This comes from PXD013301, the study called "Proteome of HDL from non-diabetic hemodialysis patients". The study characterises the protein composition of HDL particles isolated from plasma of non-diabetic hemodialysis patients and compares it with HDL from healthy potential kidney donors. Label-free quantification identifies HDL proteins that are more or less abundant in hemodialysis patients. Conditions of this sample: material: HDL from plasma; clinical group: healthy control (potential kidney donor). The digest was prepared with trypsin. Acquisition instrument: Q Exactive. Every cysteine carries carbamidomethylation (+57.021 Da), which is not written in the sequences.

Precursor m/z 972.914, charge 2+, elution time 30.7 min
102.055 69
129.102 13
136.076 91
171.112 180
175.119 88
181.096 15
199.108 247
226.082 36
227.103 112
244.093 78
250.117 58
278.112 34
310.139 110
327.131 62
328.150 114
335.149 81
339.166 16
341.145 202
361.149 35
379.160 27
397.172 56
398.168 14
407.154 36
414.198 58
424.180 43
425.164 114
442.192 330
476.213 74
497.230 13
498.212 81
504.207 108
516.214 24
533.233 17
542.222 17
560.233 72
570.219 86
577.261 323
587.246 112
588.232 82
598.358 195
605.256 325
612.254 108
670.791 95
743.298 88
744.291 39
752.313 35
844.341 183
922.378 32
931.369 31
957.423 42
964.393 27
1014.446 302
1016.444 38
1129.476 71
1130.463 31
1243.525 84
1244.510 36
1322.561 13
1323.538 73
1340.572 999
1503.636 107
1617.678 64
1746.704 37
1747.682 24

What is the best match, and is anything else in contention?
1) TPENYPNDGLTMNYCR (very strong)

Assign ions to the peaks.
ion	m/z
y11	1340.572
b4	442.192
b5	605.256
a5	577.261
y8	1014.446
b2	199.108
internal PEN	341.145
y6	844.341
a2	171.112
b3	328.150
b4-NH3	425.164
internal PE	227.103
b5-H2O	587.246
b3-H2O	310.139
y4	612.254
internal PENY	504.207
y12	1503.636
y11²⁺	670.791
Imm-Y	136.076
y1	175.119
y5	743.298
y10	1243.525
b5-NH3	588.232
y2	335.149
y3	498.212
internal EN	244.093
y11-NH3	1323.538
y9	1129.476
Imm-E	102.055
y13	1617.678
internal PND	327.131
a4	414.198
internal NY-CO	250.117
b4-H2O	424.180
y7	957.423
y14	1746.704
internal EN-H2O	226.082
internal ENY	407.154
y12²⁺	752.313
internal NY	278.112
b8	931.369
prec-NH3²⁺	964.393
b2-H2O	181.096
y11-H2O	1322.561

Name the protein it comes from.
Apolipoprotein(a) (LPA, P08519), residues 1651 to 1666.